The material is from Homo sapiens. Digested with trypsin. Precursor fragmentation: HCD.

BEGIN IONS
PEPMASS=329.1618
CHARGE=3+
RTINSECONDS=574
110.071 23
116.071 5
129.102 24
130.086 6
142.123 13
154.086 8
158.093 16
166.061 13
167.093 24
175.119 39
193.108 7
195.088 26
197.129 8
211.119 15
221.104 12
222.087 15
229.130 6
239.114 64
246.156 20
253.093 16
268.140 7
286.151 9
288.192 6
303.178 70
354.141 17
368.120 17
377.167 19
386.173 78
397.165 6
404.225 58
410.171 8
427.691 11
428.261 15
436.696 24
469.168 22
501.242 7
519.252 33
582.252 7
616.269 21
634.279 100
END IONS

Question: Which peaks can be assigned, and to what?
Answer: 175.119: y1 | 246.156: y2 | 303.178: y3 | 404.225: y4 | 519.252: y5 | 634.279: y6 | 386.173: y7++ | 436.696: y8++ | 582.252: b5 | 158.093: y1-NH3 | 229.130: y2-NH3 | 286.151: y3-NH3 | 501.242: y5-H2O | 616.269: y6-H2O | 377.167: y7-H2O++ | 427.691: y8-H2O++ | 197.129: b2-H2O | 211.119: internal TH-CO | 221.104: internal TH-H2O | 239.114: internal TH | 253.093: internal HD | 354.141: internal THD | 368.120: internal HDD | 469.168: internal THDD | 110.071: immonium H

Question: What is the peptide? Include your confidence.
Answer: LTHDDTGAR [almost certain]

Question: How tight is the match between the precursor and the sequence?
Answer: The computed m/z is 329.1614; the error is therefore +1.1 ppm.

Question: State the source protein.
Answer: Presequence protease, mitochondrial (PITRM1, Q5JRX3), residues 67 to 75.

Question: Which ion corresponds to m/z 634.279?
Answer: The peak at m/z 634.279 is the ion y6, which here means the last 6 residues (DDTGAR), charge 1+.

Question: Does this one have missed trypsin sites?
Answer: Missed sites: 0.